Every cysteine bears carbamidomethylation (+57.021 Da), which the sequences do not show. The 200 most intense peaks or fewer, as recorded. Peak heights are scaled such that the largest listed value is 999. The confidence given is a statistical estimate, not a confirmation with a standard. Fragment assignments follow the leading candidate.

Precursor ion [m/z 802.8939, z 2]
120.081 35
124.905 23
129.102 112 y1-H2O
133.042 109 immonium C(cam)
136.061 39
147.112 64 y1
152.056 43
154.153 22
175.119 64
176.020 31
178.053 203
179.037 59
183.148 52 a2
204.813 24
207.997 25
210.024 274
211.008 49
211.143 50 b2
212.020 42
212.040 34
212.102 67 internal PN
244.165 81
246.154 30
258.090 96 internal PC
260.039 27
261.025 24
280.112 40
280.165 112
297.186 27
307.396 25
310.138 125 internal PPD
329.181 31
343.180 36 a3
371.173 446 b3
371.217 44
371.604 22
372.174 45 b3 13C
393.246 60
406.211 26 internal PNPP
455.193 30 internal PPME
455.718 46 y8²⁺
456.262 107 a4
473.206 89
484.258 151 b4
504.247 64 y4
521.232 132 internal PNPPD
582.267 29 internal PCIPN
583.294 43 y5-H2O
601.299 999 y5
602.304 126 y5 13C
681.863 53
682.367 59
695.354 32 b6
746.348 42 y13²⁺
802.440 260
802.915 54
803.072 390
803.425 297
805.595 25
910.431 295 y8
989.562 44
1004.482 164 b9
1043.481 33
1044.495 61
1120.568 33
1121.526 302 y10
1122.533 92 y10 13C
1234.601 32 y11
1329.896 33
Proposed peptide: LPCIPNPPDPPMEK
Assignment confidence: 0.99
Not ruled out: none
PTMs: only the fixed ones
Elemental formula: C71H113N17O21S2
Error: -0.4 ppm
Intensity explained: 57%
Cleavages seen: 8 of 13
Order taken from the database: P5-N6, P7-D9, P11-E13

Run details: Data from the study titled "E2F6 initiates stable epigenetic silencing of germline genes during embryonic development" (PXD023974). The sample was prepared from Mus musculus. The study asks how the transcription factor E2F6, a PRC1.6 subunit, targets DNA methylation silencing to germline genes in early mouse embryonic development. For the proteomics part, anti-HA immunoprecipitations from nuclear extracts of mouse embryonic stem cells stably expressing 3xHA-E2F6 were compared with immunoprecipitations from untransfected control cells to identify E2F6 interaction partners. Recorded for this sample: strain: E14TG2a embryonic stem cells; material: nuclear extract; genotype: control (no tagged E2F6); treatment: anti-HA immunoprecipitation. Tandem mass spectra were obtained on Q Exactive Plus.